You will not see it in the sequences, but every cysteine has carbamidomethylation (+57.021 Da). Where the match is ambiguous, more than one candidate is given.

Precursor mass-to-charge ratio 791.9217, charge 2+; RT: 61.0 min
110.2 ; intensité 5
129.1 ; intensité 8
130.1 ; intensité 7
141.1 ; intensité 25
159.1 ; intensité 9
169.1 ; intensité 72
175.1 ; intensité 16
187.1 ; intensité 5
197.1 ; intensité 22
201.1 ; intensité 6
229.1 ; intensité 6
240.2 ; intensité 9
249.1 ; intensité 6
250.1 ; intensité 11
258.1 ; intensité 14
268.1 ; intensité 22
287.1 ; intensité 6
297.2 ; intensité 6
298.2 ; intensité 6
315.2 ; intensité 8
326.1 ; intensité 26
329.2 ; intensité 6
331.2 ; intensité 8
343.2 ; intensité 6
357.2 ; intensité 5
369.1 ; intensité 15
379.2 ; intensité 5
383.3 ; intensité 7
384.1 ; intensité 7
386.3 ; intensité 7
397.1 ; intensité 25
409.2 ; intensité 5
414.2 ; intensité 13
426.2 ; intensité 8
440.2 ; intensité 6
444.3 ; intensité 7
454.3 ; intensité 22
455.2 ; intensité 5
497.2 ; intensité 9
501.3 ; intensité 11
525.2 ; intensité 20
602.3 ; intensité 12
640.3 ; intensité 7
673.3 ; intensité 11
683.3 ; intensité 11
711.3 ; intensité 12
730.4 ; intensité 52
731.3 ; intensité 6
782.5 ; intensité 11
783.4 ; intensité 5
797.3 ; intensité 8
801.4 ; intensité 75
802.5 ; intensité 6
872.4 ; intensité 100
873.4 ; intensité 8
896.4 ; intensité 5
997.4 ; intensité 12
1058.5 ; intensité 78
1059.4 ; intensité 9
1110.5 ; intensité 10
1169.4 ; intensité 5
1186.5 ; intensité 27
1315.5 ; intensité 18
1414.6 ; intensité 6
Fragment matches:
* 141.1 = a2
* 159.1 = immonium W
* 169.1 = b2
* 175.1 = y1
* 240.2 = a3
* 250.1 = b3-H2O
* 268.1 = b3
* 331.2 = y3
* 369.1 = a4
* 379.2 = b4-H2O
* 397.1 = b4
* 426.2 = y4-H2O
* 444.3 = y4
* 497.2 = a5
* 501.3 = y5
* 525.2 = b5
* 602.3 = y6
* 673.3 = y7
* 683.3 = a6
* 711.3 = b6
* 730.4 = y8
* 731.3 = y8 iso1
* 782.5 = b7
* 801.4 = y9
* 802.5 = y9 iso1
* 872.4 = y10
* 873.4 = y10 iso1
* 1058.5 = y11
* 1059.4 = y11 iso1
* 1186.5 = y12
* 1315.5 = y13
* 1414.6 = y14
Candidate: APVEQWAAGATGLGVR
ID confidence: secure
Other candidates: -
Modified residues: none
Precursor mass error: +1.6 ppm
Intensity explained: 72%
Measured neutral mass: 1581.829 Da
Order not fixed by the main ion series: A1-P2, G14-V15

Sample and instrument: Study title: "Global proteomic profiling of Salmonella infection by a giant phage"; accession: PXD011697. The sample was obtained from Salmonella phage SPN3US. Recorded for this sample: material: cells; medium: M9CA medium with glucose. The sample was digested using trypsin. The spectra were recorded on Orbitrap Fusion Lumos. Fragment m/z values are accurate only to about 0.5.